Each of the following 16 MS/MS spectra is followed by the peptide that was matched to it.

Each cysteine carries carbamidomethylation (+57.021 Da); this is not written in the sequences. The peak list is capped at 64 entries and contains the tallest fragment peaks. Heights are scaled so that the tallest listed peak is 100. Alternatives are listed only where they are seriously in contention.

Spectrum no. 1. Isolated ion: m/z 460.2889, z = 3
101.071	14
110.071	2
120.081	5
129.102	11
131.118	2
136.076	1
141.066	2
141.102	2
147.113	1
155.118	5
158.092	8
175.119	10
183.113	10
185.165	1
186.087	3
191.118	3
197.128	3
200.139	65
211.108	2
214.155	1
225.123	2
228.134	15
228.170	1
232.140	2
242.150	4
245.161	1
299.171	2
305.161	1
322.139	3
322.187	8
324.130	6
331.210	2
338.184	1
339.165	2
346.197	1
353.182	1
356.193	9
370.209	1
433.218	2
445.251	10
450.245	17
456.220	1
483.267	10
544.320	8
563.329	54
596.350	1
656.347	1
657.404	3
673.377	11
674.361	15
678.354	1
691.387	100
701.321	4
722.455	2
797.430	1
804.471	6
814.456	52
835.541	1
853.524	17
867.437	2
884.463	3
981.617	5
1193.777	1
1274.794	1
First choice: NALVKPVIVNVGR - probable
Molecular formula: C62H111N19O16 | Mass error: -0.5 ppm | Measured neutral mass: 1377.845 Da
Fragment matches: 158.092 (a2), 175.119 (y1), 186.087 (b2), 232.140 (y2), 299.171 (b3), 331.210 (y3), 445.251 (y4), 544.320 (y5), 657.404 (y6), 722.455 (b7), 835.541 (b8), 853.524 (y8), 981.617 (y9), 1193.777 (y11)

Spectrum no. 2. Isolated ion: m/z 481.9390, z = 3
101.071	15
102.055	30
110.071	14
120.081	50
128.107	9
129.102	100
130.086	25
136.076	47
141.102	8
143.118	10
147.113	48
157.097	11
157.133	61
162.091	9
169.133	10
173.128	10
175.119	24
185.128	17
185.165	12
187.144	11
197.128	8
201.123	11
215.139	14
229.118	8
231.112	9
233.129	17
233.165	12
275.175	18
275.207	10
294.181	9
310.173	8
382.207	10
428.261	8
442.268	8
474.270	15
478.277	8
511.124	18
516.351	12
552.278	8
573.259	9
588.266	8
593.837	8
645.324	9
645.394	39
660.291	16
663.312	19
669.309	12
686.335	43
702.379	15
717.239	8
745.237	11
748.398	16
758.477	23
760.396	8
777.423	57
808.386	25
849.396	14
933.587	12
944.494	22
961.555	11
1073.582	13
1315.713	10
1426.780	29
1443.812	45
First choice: KELAEDIEQLKK - secure
Molecular formula: C63H110N16O22 | Mass error: -2.0 ppm | Measured neutral mass: 1442.795 Da
Fragment matches: 101.071 (imm. Q), 102.055 (imm. E), 129.102 (y1-H2O), 130.086 (y1-NH3), 147.113 (y1), 275.207 (y2), 442.268 (b4), 516.351 (y4), 593.837 (y10++), 645.394 (y5), 669.309 (b6-NH3), 686.335 (b6), 758.477 (y6), 1073.582 (y9), 1315.713 (y11), 1443.812 (p)

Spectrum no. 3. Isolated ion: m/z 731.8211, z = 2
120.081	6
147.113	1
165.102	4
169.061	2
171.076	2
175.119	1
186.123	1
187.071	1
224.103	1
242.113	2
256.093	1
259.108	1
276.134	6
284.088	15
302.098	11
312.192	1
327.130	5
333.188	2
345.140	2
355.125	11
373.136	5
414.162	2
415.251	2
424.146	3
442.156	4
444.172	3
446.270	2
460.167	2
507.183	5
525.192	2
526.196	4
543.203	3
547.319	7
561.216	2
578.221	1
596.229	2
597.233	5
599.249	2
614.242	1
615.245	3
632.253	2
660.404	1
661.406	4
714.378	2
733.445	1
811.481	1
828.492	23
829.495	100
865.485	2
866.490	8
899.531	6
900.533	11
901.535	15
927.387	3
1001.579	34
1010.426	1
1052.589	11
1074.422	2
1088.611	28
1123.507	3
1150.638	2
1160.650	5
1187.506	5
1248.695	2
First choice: FQLM(ox)NDVCYEK - probable
Molecular formula: C63H95N15O21S2 | Mass error: +0.6 ppm | Measured neutral mass: 1461.628 Da
Fragment matches: 120.081 (imm. F), 147.113 (y1), 259.108 (b2-NH3), 276.134 (b2), 599.249 (y4), 927.387 (y7), 1010.426 (y8-CH4SO), 1074.422 (y8), 1123.507 (y9-CH4SO)

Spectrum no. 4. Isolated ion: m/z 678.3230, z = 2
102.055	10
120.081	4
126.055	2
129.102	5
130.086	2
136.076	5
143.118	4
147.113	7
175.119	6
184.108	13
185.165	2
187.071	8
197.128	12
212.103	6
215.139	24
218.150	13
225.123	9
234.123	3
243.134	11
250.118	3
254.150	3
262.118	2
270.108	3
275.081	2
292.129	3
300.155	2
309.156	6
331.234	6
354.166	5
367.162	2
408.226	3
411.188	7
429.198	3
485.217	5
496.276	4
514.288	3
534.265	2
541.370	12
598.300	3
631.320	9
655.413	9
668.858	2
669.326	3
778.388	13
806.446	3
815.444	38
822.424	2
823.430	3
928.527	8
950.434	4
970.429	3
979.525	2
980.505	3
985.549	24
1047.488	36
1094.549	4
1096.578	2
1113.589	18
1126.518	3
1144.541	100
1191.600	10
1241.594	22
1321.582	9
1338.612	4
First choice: NPPPGDFPPFDR - secure
Molecular formula: C63H86N16O18 | Mass error: +0.6 ppm | Measured neutral mass: 1354.631 Da
Fragment matches: 120.081 (imm. F), 175.119 (y1), 184.108 (a2), 212.103 (b2), 270.108 (internal PGD), 292.129 (b3-NH3), 309.156 (b3), 367.162 (internal PPGD), 534.265 (y4), 631.320 (y5), 778.388 (y6), 950.434 (y8), 1047.488 (y9), 1144.541 (y10), 1241.594 (y11)

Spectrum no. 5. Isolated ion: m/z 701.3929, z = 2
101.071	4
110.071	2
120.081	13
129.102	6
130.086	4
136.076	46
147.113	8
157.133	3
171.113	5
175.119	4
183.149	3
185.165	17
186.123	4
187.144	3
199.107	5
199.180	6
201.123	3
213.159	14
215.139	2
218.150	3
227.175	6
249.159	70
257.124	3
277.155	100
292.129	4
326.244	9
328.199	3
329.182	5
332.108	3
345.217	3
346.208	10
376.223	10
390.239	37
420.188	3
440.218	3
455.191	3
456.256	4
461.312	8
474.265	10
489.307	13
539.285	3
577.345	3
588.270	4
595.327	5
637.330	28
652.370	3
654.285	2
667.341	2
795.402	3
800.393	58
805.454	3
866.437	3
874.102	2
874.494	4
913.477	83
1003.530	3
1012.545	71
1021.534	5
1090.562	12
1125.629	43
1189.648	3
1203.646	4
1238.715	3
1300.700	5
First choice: YLIVLYYQQAK - secure
Molecular formula: C69H104N14O17 | Mass error: +0.6 ppm | Measured neutral mass: 1400.771 Da
Fragment matches: 101.071 (imm. Q), 129.102 (y1-H2O), 130.086 (y1-NH3), 136.076 (imm. Y), 147.113 (y1), 185.165 (internal IV-CO), 199.180 (internal LI-CO), 201.123 (y2-NH3), 213.159 (internal IV), 218.150 (y2), 227.175 (internal LI), 249.159 (a2), 257.124 (internal QQ), 277.155 (b2), 292.129 (internal YQ), 326.244 (internal LIV), 328.199 (y3-H2O), 329.182 (y3-NH3), 346.208 (y3), 376.223 (internal VLY), 390.239 (b3), 420.188 (internal YQQ), 440.218 (internal LYY), 455.191 (internal YYQ), 456.256 (y4-H2O), 461.312 (a4), 474.265 (y4), 489.307 (b4), 539.285 (internal VLYY), 637.330 (y5), 800.393 (y6), 913.477 (y7), 1012.545 (y8), 1125.629 (y9), 1238.715 (y10)

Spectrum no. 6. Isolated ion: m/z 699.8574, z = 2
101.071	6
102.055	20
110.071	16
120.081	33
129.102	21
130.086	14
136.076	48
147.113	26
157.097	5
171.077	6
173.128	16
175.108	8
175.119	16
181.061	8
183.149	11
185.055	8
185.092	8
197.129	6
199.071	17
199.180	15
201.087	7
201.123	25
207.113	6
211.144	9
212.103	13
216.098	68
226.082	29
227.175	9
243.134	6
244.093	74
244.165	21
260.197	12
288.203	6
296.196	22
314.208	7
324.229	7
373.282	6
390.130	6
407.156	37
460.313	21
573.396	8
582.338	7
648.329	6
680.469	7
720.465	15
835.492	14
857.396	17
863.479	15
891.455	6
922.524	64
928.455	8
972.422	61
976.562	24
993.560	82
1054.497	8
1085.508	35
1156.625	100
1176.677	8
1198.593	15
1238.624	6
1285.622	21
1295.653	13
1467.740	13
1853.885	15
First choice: ISLLDCDFFIR - secure
Molecular formula: C64H99N15O18S | Mass error: -0.8 ppm | Measured neutral mass: 1397.700 Da
Fragment matches: 120.081 (imm. F), 173.128 (a2), 175.119 (y1), 201.123 (b2), 288.203 (y2), 296.196 (b3-H2O), 314.208 (b3), 582.338 (y4), 857.396 (y6), 972.422 (y7), 1085.508 (y8), 1198.593 (y9), 1285.622 (y10)

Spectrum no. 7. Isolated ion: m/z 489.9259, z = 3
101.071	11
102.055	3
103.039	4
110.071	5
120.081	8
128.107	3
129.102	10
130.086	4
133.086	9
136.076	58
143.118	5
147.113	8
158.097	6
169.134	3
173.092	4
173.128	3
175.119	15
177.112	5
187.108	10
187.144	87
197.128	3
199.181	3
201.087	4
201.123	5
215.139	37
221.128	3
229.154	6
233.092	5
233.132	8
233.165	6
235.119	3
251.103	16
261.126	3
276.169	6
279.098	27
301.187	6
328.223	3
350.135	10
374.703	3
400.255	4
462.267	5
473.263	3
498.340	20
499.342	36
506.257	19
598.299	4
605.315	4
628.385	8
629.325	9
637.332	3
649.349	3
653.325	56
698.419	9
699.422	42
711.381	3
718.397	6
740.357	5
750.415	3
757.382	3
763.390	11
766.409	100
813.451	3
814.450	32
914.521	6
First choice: LPHYSLQNDVGPK - probable
Molecular formula: C66H102N18O20 | Mass error: +2.8 ppm | Measured neutral mass: 1466.756 Da
Fragment matches: 101.071 (imm. Q), 110.071 (imm. H), 129.102 (y1-H2O), 130.086 (y1-NH3), 136.076 (imm. Y), 147.113 (y1), 301.187 (y3), 400.255 (y4), 598.299 (b5), 629.325 (y6), 711.381 (b6), 740.357 (y7-NH3), 757.382 (y7)

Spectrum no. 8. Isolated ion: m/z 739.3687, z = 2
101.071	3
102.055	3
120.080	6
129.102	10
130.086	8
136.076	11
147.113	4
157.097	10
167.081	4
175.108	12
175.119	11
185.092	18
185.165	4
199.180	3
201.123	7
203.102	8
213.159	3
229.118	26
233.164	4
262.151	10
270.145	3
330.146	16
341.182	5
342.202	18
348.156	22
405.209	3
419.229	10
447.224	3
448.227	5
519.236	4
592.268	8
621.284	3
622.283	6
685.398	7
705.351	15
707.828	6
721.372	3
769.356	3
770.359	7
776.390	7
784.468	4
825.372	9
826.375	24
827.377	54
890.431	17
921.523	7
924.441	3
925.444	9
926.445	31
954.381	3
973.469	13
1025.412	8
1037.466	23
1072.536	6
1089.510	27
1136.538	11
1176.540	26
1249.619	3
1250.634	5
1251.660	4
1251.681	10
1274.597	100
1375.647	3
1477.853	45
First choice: VELVM(ox)NALNTDSR - secure
Molecular formula: C60H104N18O23S | Mass error: -0.9 ppm | Measured neutral mass: 1476.723 Da
Fragment matches: 102.055 (imm. E), 175.119 (y1), 201.123 (a2), 229.118 (b2), 262.151 (y2), 342.202 (b3), 519.236 (y9++), 592.268 (y5), 705.351 (y6), 776.390 (y7), 890.431 (y8), 973.469 (y9-CH4SO), 1037.466 (y9), 1072.536 (y10-CH4SO), 1136.538 (y10), 1249.619 (y11)

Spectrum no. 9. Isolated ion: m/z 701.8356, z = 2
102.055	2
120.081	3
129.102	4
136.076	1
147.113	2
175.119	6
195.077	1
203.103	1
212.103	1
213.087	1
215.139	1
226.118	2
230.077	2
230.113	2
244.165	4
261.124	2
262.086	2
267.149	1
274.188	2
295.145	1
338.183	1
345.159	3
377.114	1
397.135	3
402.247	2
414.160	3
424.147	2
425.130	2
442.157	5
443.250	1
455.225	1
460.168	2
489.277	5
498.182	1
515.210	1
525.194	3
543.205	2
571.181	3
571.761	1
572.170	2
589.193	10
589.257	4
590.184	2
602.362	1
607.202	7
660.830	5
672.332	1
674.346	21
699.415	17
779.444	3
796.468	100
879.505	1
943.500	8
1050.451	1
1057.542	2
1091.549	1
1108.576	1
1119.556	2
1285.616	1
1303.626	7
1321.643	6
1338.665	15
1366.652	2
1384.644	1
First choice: ETDNM(ox)PPLSQVR - secure
Molecular formula: C57H95N17O22S | Mass error: +0.6 ppm | Measured neutral mass: 1401.657 Da
Fragment matches: 102.055 (a1), 175.119 (y1), 203.103 (a2), 213.087 (b2-H2O), 230.077 (internal DN), 262.086 (internal NM(ox)), 274.188 (y2), 377.114 (internal DNM(ox)), 402.247 (y3), 442.157 (b4-H2O), 460.168 (b4), 489.277 (y4), 543.205 (b5-CH4SO), 589.193 (b5-H2O), 602.362 (y5), 607.202 (b5), 699.415 (y6), 779.444 (y7-NH3), 796.468 (y7), 879.505 (y8-CH4SO), 943.500 (y8), 1057.542 (y9), 1108.576 (y10-CH4SO)

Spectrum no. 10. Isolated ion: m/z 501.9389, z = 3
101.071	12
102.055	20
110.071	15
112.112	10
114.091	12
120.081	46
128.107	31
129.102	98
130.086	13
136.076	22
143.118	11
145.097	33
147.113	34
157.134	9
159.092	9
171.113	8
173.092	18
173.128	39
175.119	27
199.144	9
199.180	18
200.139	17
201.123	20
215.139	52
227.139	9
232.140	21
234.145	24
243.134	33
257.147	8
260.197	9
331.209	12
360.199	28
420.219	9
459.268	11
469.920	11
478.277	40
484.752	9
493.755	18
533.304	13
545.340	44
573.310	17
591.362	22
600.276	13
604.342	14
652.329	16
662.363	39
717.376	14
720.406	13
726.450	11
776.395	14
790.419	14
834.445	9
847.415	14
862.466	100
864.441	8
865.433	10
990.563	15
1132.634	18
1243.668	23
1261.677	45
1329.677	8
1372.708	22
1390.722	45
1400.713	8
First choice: IEEAAKPLGFDVSK - secure
Molecular formula: C68H110N16O22 | Mass error: -2.1 ppm | Measured neutral mass: 1502.795 Da
Fragment matches: 102.055 (imm. E), 120.081 (imm. F), 129.102 (y1-H2O), 130.086 (y1-NH3), 147.113 (y1), 215.139 (a2), 234.145 (y2), 243.134 (b2), 652.329 (y6), 862.466 (y8), 990.563 (y9), 1132.634 (y11), 1243.668 (y12-H2O), 1261.677 (y12), 1372.708 (y13-H2O), 1390.722 (y13)

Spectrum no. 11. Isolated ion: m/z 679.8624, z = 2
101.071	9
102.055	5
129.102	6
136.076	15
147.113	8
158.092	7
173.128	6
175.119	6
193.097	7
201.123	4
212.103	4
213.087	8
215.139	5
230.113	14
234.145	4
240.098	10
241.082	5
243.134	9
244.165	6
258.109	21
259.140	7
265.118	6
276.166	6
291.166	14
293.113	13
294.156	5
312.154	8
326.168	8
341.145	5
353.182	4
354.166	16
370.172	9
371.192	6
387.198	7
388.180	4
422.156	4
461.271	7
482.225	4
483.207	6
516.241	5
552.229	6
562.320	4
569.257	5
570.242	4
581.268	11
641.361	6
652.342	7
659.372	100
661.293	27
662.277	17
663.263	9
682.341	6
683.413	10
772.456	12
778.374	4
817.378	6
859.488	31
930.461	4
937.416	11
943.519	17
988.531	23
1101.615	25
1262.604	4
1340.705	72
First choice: QELESIPTGIGSK - secure
Molecular formula: C58H99N15O22 | Mass error: +1.0 ppm | Measured neutral mass: 1357.710 Da
Fragment matches: 101.071 (a1), 102.055 (imm. E), 129.102 (y1-H2O), 147.113 (y1), 173.128 (internal SI-CO), 201.123 (internal SI), 215.139 (internal EL-CO), 230.113 (a2), 234.145 (y2), 240.098 (b2-H2O), 241.082 (b2-NH3), 243.134 (internal EL), 258.109 (b2), 291.166 (y3), 353.182 (b3-H2O), 354.166 (b3-NH3), 371.192 (b3), 461.271 (y5), 482.225 (b4-H2O), 483.207 (b4-NH3), 562.320 (y6), 569.257 (b5-H2O), 570.242 (b5-NH3), 641.361 (y7-H2O), 659.372 (y7), 682.341 (b6-H2O), 772.456 (y8), 859.488 (y9), 988.531 (y10), 1101.615 (y11)

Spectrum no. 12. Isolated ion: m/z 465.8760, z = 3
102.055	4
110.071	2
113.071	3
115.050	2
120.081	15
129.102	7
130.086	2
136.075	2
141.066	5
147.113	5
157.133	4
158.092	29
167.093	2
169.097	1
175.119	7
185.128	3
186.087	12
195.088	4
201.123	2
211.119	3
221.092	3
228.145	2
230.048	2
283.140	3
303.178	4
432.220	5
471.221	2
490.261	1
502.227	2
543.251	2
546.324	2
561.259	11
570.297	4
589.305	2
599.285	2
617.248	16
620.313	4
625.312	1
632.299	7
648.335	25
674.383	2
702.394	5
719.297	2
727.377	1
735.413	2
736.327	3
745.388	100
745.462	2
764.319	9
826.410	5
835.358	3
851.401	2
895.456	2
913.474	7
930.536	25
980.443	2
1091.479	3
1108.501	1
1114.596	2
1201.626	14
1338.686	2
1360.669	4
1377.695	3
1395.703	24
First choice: SREEDFAEEQR - secure
Molecular formula: C56H86N18O24 | Mass error: -0.0 ppm | Measured neutral mass: 1394.606 Da
Fragment matches: 102.055 (imm. E), 120.081 (imm. F), 158.092 (y1-NH3), 175.119 (y1), 303.178 (y2), 432.220 (y3), 502.227 (b4), 543.251 (y4-H2O), 561.259 (y4), 617.248 (b5), 632.299 (y5), 736.327 (a6), 764.319 (b6), 835.358 (b7)

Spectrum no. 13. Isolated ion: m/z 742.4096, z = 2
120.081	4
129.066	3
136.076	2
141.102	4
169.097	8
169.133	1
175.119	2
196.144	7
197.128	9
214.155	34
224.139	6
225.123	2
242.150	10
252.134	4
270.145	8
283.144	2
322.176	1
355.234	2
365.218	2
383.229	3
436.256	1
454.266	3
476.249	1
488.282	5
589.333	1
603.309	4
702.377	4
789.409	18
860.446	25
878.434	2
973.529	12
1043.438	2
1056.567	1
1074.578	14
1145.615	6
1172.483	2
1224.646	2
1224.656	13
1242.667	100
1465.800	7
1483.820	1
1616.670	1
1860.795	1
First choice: QIPATLASVDALER - secure
Molecular formula: C64H110N18O22 | Mass error: +0.3 ppm | Measured neutral mass: 1482.805 Da
Fragment matches: 141.102 (internal PA-CO), 169.097 (internal PA), 175.119 (y1), 214.155 (a2), 224.139 (b2-H2O), 225.123 (b2-NH3), 242.150 (b2), 252.134 (internal PAT-H2O), 270.145 (internal PAT), 322.176 (b3-NH3), 383.229 (internal IPAT), 454.266 (internal PATLA), 488.282 (y4), 603.309 (y5), 702.377 (y6), 789.409 (y7), 860.446 (y8), 973.529 (y9), 1056.567 (y10-H2O), 1074.578 (y10), 1145.615 (y11), 1224.656 (y12-H2O), 1242.667 (y12)

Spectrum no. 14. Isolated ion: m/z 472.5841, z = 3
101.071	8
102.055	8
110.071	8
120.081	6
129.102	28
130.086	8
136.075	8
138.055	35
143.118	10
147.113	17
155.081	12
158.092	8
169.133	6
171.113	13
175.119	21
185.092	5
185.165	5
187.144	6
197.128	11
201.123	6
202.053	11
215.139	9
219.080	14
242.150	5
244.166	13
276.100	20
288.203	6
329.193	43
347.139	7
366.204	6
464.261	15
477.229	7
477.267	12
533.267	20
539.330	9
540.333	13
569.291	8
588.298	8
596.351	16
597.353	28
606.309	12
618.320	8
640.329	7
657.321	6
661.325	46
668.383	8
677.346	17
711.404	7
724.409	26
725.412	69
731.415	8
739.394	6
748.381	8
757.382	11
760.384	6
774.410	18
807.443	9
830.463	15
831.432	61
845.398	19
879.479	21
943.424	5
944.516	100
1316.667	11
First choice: VPKEDVAAETSAAK - probable
Molecular formula: C60H102N16O23 | Mass error: +0.1 ppm | Measured neutral mass: 1414.730 Da
Fragment matches: 102.055 (imm. E), 129.102 (y1-H2O), 130.086 (y1-NH3), 147.113 (y1), 169.133 (a2), 197.128 (b2), 201.123 (y2-NH3), 477.267 (y5), 569.291 (b5), 588.298 (y6-H2O), 606.309 (y6), 677.346 (y7), 711.404 (a7), 739.394 (b7), 748.381 (y8), 1316.667 (y13)

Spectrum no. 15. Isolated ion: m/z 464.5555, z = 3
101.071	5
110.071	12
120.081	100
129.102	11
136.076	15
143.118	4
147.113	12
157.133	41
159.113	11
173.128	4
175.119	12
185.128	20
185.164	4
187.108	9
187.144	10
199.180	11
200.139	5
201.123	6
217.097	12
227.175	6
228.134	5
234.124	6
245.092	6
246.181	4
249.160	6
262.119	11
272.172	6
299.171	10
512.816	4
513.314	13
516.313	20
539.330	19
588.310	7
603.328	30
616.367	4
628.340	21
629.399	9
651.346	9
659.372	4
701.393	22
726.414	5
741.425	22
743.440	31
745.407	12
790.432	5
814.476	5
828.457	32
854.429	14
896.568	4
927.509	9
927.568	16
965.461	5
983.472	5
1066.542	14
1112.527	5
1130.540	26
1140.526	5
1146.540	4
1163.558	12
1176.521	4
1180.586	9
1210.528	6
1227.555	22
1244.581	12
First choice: FNFENHPM(ox)LAR - secure
Molecular formula: C62H90N18O17S | Mass error: -0.4 ppm | Measured neutral mass: 1390.645 Da
Fragment matches: 110.071 (imm. H), 120.081 (imm. F), 175.119 (y1), 234.124 (a2), 245.092 (b2-NH3), 262.119 (b2), 539.330 (y5-CH4SO), 603.328 (y5), 790.432 (y7-CH4SO), 854.429 (y7), 965.461 (y8-H2O), 983.472 (y8), 1066.542 (y9-CH4SO), 1112.527 (y9-H2O), 1130.540 (y9), 1180.586 (y10-CH4SO), 1227.555 (y10-NH3), 1244.581 (y10)

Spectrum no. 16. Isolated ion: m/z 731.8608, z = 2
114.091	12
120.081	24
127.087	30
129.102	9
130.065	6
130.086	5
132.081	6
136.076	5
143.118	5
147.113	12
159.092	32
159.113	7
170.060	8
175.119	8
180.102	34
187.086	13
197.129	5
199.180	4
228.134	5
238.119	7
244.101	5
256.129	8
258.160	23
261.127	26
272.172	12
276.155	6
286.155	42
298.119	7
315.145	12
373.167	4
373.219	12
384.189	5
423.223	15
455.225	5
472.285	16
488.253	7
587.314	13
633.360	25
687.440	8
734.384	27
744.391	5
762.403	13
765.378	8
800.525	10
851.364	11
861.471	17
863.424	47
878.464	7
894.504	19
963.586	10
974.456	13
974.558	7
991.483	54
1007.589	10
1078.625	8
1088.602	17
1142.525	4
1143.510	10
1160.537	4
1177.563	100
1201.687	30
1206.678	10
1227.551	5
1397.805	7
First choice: VWWQEFDVTPR - secure
Molecular formula: C70H95N17O18 | Mass error: +2.0 ppm | Measured neutral mass: 1461.707 Da
Fragment matches: 120.081 (imm. F), 159.092 (imm. W), 175.119 (y1), 258.160 (a2), 272.172 (y2), 286.155 (b2), 315.145 (internal WQ), 373.167 (internal WW), 373.219 (y3), 472.285 (y4), 587.314 (y5), 734.384 (y6), 863.424 (y7), 974.456 (y8-NH3), 991.483 (y8), 1160.537 (y9-NH3), 1177.563 (y9)

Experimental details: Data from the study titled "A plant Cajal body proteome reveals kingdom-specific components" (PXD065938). The biological source of the sample is Nicotiana benthamiana. Digestion: trypsin. Fragment peaks have been charge-reduced to 1+ wherever their charge could be determined.